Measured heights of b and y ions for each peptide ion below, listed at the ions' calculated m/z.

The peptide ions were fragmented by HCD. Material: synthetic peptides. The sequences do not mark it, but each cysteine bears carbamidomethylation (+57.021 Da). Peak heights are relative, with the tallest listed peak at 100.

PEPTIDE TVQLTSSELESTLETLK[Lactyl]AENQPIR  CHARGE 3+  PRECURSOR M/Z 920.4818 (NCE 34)
175.12	33	y1
201.12	24	b2
288.20	2	y2
329.18	42	b3
385.26	61	y3
442.27	12	b4
513.31	15	y4
514.28	3	y8(2+)
543.31	10	b5
627.36	30	y5
717.38	2	b7
756.40	53	y6
827.44	100	y7
846.42	7	b8
959.50	6	b9
1027.55	85	y8
1088.55	5	b10
1140.64	25	y9
1175.58	2	b11
1241.68	30	y10
1370.73	29	y11
1483.81	8	y12
1584.86	3	y13
1671.89	7	y14
1800.93	3	y15

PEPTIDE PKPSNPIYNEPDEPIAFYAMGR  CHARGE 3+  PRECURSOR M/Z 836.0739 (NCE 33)
175.12	18	y1
226.15	19	b2
232.14	6	y2
311.17	7	b6(2+)
323.21	2	b3
363.18	6	y3
434.22	16	y4
506.27	7	b9(2+)
513.27	12	y9(2+)
524.28	11	b5
570.79	7	b10(2+)
597.28	30	y5
621.34	3	b6
676.83	8	b12(2+)
683.83	4	y12(2+)
734.42	15	b7
741.35	6	b13(2+)
744.35	53	y6
789.88	3	b14(2+)
815.39	95	y7
897.48	14	b8
928.47	23	y8
1011.53	13	b9
1025.52	100	y9
1140.57	28	b10
1154.57	21	y10
1269.59	13	y11
1352.65	5	b12
1366.65	40	y12
1481.69	10	b13
1495.69	3	y13
1609.73	3	y14

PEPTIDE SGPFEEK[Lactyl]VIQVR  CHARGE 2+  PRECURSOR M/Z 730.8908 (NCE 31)
145.06	9	b2
175.12	90	y1
242.11	69	b3
274.19	50	y2
389.18	14	b4
402.25	49	y3
407.76	5	y6(2+)
424.20	6	b7(2+)
515.33	78	y4
518.22	9	b5
530.27	12	b9(2+)
536.80	8	y8(2+)
610.34	4	y9(2+)
614.40	51	y5
647.27	12	b6
658.86	35	y10(2+)
687.37	3	y11(2+)
814.51	50	y6
847.38	12	b7
943.56	78	y7
946.45	9	b8
1059.54	1	b9
1072.60	100	y8
1187.59	5	b10
1219.67	23	y9
1286.66	4	b11
1316.72	2	y10

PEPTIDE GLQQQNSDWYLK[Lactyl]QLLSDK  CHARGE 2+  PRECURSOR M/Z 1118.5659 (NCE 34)
147.11	49	y1
171.11	38	b2
299.17	36	b3
349.17	100	y3
462.26	48	y4
575.34	30	y5
703.40	90	y6
903.51	77	y7
1016.60	47	y8
1179.66	38	y9
1567.80	30	y12

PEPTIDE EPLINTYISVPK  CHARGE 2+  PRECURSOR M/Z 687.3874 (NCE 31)
147.11	14	y1
227.10	4	b2
244.17	100	y2
340.19	8	b3
343.23	4	y3
430.27	20	y4
453.27	4	b4
461.26	1	y8(2+)
517.80	1	y9(2+)
543.35	8	y5
622.87	1	y11(2+)
668.36	2	b6
706.41	11	y6
807.46	11	y7
921.50	47	y8
944.51	1	b8
1034.59	13	y9
1147.67	4	y10
1244.72	1	y11

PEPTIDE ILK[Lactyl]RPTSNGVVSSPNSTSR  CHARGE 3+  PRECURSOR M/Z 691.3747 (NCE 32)
175.12	13	y1
227.18	100	b2
262.15	2	y2
331.17	7	y6(2+)
374.68	4	y7(2+)
427.29	1	b3
434.77	1	b7(2+)
450.23	2	y4
467.73	2	y9(2+)
491.79	1	b8(2+)
520.30	17	b9(2+)
564.27	6	y5
569.83	6	b10(2+)
583.39	4	b4
619.37	4	b11(2+)
661.33	24	y6
745.37	2	y15(2+)
748.36	11	y7
754.93	1	b14(2+)
835.39	41	y8
868.53	1	b7
923.47	12	y17(2+)
934.46	31	y9
980.02	2	y18(2+)
982.57	2	b8
1033.53	3	y10
1039.59	14	b9
1138.66	10	b10
1204.59	2	y12
1237.73	3	b11
1291.62	1	y13
1411.79	1	b13
1489.72	1	y15